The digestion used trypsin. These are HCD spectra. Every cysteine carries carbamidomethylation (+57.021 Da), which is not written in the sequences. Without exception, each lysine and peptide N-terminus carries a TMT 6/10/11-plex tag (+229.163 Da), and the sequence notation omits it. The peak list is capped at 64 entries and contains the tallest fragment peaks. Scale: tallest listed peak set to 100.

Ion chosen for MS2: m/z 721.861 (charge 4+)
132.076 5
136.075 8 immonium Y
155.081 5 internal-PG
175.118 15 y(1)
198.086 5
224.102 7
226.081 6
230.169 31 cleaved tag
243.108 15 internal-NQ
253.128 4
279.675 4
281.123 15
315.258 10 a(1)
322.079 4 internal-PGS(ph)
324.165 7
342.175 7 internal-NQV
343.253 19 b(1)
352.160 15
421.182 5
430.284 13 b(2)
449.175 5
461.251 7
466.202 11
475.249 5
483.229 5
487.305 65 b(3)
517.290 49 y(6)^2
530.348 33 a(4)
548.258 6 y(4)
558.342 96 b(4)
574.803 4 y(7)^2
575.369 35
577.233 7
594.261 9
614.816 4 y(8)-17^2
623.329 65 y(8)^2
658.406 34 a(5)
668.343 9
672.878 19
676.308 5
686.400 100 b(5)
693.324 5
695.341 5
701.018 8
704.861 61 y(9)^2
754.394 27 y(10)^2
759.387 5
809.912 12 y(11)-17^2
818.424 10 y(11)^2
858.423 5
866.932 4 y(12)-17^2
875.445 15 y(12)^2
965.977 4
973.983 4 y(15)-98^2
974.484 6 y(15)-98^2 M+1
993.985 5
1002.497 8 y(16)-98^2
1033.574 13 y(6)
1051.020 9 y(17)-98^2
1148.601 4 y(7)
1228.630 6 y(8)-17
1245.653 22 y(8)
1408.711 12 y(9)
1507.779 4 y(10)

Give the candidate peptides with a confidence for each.
ISGAQPGS(ph)GANQVYPDKQNMQR
Confidence: almost certain, 99%